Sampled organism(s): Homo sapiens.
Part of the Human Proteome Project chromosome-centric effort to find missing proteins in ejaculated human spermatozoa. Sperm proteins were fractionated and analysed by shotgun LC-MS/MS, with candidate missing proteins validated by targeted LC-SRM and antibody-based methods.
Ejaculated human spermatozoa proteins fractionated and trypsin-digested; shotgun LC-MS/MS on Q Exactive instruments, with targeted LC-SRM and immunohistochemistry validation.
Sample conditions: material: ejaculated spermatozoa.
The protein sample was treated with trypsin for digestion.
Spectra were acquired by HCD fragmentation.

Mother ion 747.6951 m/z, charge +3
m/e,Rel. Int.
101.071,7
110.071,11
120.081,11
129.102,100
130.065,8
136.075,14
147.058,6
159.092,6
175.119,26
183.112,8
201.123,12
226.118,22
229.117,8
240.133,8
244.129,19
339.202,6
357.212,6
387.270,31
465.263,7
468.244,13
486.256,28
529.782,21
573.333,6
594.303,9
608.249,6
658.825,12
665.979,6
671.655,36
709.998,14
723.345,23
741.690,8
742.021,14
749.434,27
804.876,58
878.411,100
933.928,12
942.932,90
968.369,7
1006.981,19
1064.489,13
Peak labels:
  175.119 y1
  387.270 y3
  573.333 y5
  465.263 y8++
  529.782 y9++
  594.303 y10++
  658.825 y11++
  723.345 y12++
  804.876 y13++
  878.411 y14++
  942.932 y15++
  1006.981 y16++
  671.655 y16+++
  1064.489 y17++
  709.998 y17+++
  229.117 b2
  357.212 b3
  486.256 b4
  933.928 y15-H2O++
  339.202 b3-H2O
  468.244 b4-H2O
  201.123 a2
  741.690 p-H2O+++
  742.021 p-NH3+++
  244.129 internal-DK
  120.081 imm(F)
  136.075 imm(Y)
Best hit: LDKEFYEEEERAEADVIR (almost certain)
Calculated monoisotopic mass: 2240.0597 Da
Explained intensity: 74%
Bonds covered: 13 of 17
Protein: Leucine-rich repeat-containing protein 23 (LRRC23, Q53EV4)
Species: Homo sapiens
Precursor neutral mass: 2240.063 Da
Order not fixed by the main ion series: R11-E13, A14-D15, V16-I17